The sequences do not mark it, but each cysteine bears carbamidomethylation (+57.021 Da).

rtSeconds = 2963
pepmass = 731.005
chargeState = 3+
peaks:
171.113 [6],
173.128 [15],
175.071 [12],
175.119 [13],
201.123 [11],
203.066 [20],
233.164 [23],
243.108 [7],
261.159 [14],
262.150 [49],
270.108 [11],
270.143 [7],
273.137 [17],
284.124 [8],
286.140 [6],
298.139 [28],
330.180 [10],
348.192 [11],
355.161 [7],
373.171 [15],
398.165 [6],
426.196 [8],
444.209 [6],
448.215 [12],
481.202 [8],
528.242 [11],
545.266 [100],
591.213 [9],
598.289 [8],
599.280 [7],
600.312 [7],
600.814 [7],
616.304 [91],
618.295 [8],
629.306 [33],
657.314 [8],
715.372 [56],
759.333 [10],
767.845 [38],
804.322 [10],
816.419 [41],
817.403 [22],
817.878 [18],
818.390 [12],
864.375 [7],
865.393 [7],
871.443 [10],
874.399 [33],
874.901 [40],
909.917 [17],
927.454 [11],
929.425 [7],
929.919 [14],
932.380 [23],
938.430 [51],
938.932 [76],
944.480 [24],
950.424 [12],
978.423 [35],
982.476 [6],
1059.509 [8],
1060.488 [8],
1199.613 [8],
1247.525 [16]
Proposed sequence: DSLGANVGNNPGEQTVAPGESR with a sodium ion in place of a proton (+21.982 Da); the site is not settled - strong
Ion assignments: 545.266: y(5), 616.304: y(6), 938.932: y(19)(2+) M+1, 715.372: y(7), 938.430: y(19)(2+), 262.150: y(2), 816.419: y(8), 874.901: y(17)(2+) M+1, 767.845: y(15)(2+), 874.399: y(17)(2+), 298.139: b(3)-H2O, 944.480: y(9), 203.066: b(2), 909.917: y(18)(2+), 273.137: y(5)(2+), 1247.525: b(13), 373.171: b(4), 173.128: SL-CO internal, 929.919: y(19)-NH3(2+), 175.119: y(1), 448.215: y(4), 175.071: a(2), 528.242: y(5)-NH3, 201.123: SL internal, 927.454: y(9)-NH3, 759.333: y(15)-NH3(2+), 657.314: b(7), 426.196: b(5)-H2O, 284.124: PGE internal, 598.289: y(6)-H2O, 865.393: y(17)-H2O(2+), 243.108: GAN internal, 929.425: y(19)-H2O(2+), 599.280: y(6)-NH3, 355.161: b(4)-H2O, 171.113: LG internal, 444.209: b(5)

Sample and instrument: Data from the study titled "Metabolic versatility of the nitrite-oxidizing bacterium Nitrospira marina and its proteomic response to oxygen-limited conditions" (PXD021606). The specimen is from Nitrospira marina Nb-295. Recorded for this sample: strain: Nb-295; material: cells. The digestion used trypsin. The data come from Q Exactive.